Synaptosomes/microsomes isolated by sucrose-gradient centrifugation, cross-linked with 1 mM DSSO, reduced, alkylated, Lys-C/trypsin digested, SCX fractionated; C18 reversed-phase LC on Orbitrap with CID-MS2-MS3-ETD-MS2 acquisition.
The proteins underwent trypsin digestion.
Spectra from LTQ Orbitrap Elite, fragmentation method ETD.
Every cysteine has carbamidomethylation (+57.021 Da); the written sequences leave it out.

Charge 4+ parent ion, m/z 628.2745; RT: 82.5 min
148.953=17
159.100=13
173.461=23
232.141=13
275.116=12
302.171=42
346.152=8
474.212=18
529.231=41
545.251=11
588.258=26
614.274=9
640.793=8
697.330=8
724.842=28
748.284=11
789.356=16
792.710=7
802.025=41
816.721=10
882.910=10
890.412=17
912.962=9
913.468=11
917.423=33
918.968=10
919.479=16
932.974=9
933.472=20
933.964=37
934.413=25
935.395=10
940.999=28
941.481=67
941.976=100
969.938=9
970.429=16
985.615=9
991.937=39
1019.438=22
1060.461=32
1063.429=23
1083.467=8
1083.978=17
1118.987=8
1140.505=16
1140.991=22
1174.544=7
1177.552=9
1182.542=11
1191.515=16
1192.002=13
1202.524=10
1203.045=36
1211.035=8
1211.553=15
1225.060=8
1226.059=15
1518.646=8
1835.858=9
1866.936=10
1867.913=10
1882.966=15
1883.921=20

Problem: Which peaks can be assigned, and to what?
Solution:
* 545.25 = y(4)
* 232.14 = z(2)
* 529.23 = z(4)
* 640.79 = z(10)^2+
* 724.84 = z(12)^2+
* 789.36 = z(13)^2+
* 1019.44 = z(17)^2+
* 1083.47 = z(18)^2+
* 1118.99 = z(19)^2+
* 275.12 = c(2)
* 346.15 = c(3)
* 474.21 = c(4)
* 588.26 = c(5)
* 748.28 = c(6)
* 1063.43 = c(9)
* 1518.65 = c(13)
* 991.94 = c(17)^2+
* 1060.46 = c(18)^2+
* 1083.98 = z(18)^2+ M+1

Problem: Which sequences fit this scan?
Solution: CPAQNCSVEAPTWMPVHHCTK, 99%